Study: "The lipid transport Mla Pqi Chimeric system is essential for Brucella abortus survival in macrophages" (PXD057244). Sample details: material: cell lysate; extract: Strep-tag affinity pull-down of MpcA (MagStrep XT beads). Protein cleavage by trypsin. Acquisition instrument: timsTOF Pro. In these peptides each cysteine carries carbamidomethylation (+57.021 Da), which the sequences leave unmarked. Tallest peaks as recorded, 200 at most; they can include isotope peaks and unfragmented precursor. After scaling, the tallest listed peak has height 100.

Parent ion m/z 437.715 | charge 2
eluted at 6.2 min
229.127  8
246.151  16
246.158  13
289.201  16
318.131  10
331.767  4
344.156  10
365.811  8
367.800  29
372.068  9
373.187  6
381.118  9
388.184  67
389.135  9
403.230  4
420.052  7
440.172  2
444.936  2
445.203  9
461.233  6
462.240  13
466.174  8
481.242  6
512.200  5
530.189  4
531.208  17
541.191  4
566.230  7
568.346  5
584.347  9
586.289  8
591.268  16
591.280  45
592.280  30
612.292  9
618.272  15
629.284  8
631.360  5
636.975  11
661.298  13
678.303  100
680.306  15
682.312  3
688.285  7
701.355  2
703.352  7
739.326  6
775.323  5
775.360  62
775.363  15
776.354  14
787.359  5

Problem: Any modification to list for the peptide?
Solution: No, none.

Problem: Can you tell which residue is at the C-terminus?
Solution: The residue is arginine (R).

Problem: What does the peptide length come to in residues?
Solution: It has 8 residues.

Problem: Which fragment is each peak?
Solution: 229.127 y2-NH3; 246.158 y2; 318.131 internal SET; 344.156 y3-NH3; 388.184 y7(2+); 445.203 y4-NH3; 462.240 y4; 591.268 y5; 629.284 b6; 678.303 y6; 682.312 b7-H2O; 775.360 y7

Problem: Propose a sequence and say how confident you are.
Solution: VPSETDAR
ID confidence: fairly confident, 90%

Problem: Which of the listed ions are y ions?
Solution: y2, y4, y5, y6 and y7.